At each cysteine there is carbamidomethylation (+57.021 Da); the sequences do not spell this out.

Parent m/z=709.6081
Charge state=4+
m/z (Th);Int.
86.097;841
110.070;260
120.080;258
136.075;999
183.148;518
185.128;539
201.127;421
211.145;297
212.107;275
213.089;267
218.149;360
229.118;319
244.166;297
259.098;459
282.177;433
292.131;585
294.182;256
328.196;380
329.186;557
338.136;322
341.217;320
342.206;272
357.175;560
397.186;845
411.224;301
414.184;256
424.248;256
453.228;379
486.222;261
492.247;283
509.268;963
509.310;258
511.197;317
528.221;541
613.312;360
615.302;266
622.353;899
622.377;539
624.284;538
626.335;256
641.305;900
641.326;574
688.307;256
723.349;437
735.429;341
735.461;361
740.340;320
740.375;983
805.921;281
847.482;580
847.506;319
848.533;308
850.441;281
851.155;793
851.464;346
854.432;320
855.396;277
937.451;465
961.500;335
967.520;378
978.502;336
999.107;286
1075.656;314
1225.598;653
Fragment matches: y2 +AK 218.149 | y4 +YQ 509.268 | y5 +L 622.353 | y6 +I 735.429 | y14 2+ 805.921 | b2 +NP 212.107 | b4 +NA 397.186 | b5 +M 528.221 | b6 +L 641.305 | b7 +V 740.375 | b8 +N 854.432 | b9 +L 967.520 | b11 +EE 1225.598 | y2-NH3 201.127 | y3-H2O 328.196 | y3-NH3 329.186 | y4-NH3 492.247 | y8-NH3 961.500 | y10-NH3 2+ 613.312 | b5-NH3 511.197 | b6-NH3 624.284 | b7-NH3 723.349 | PL-CO internal 183.148 | LA internal 185.128 | PL internal 211.145 | DI internal 229.118 | NLE internal 357.175 | EPLA internal 411.224 | PNAMLV internal 626.335 | imm. L/I 86.097 | imm. Y 136.075
Sequence: NPNAMLVNLEEPLASTYQDILYQAK
Reliability: near certain
Other possibilities: none in contention
Molecular formula: C126H199N31O41S; Monoisotopic mass: 2834.4160 Da; Matched intensity: 58%; Bonds covered: 12 of 24; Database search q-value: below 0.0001; Protein: Ras GTPase-activating-like protein IQGAP1 (IQGAP1, P46940); Location: 242-266; Observed mass: 2834.403 Da; Order not shown by the fragments: N1-P2, N3-A4, P12-D19, Y22-Q23, A24-K25

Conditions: The sample is from Homo sapiens. Recorded for this sample: material: induced pluripotent stem cells; strain: 32R1-P32. enzyme=trypsin. The instrument was TripleTOF 5600.